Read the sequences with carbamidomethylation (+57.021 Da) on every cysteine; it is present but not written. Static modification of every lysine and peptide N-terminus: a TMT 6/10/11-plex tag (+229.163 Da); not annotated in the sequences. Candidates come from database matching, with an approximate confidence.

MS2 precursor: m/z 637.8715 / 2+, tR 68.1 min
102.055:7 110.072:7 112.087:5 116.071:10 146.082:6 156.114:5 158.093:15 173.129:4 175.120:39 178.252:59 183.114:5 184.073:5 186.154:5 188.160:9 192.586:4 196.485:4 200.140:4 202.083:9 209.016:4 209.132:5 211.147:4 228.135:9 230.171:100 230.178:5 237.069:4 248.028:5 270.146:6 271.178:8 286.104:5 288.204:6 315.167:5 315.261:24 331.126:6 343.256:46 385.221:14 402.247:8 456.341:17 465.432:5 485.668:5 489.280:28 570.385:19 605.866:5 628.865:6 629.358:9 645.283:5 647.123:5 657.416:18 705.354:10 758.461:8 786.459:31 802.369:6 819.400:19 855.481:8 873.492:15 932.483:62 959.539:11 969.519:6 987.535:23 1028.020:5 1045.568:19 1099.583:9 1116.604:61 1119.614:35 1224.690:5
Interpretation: IINSESNIR (0.99)
Modified residues: only the fixed ones
Molecular formula: C51[13C]4H96N15[15N]O18
Mass error: +7.2 ppm
Backbone bonds with an ion: 8 of 8
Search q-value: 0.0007
Source protein: Efflux transporter, RND family, MFP subunit (Dhaf_1550, B8FP75)
Organism: Desulfitobacterium hafniense
Neutral mass: 1273.728 Da
Order not fixed by the main ion series: none
Peak identities:
102.055 7 imm E
110.072 7 ?
112.087 5 imm R-NH3
116.071 10 ?
146.082 6 ?
156.114 5 ?
158.093 15 y1-NH3
173.129 4 ?
175.120 39 y1
178.252 59 ?
183.114 5 ?
184.073 5 int(NS-H2O)
186.154 5 ?
188.160 9 ?
192.586 4 ?
196.485 4 ?
200.140 4 int(IN-CO)
202.083 9 int(NS)
209.016 4 ?
209.132 5 ?
211.147 4 ?
228.135 9 int(IN)
230.171 100 cleaved tag
230.178 5 ?
237.069 4 ?
248.028 5 ?
270.146 6 ?
271.178 8 y2-NH3
286.104 5 ?
288.204 6 y2
315.167 5 int(INS)
315.261 24 a1
331.126 6 int(NSE)
343.256 46 b1
385.221 14 y3-NH3
402.247 8 y3
456.341 17 b2
465.432 5 ?
485.668 5 ?
489.280 28 y4
570.385 19 b3
605.866 5 ?
628.865 6 p-H2O^2
629.358 9 p-NH3^2
645.283 5 ?
647.123 5 ?
657.416 18 b4
705.354 10 y6
758.461 8 a5
786.459 31 b5
802.369 6 y7-NH3
819.400 19 y7
855.481 8 b6-H2O
873.492 15 b6
932.483 62 y8
959.539 11 a7
969.519 6 b7-H2O
987.535 23 b7
1028.020 5 ?
1045.568 19 ?
1099.583 9 ?
1116.604 61 ?
1119.614 35 ?
1224.690 5 ?

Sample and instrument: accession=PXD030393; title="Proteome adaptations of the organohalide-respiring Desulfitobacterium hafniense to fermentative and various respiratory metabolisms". The sample comes from Desulfitobacterium hafniense DCB-2. Proteins were subjected to digestion with trypsin. Fragmentation was carried out by HCD, with Orbitrap Fusion Lumos as the instrument.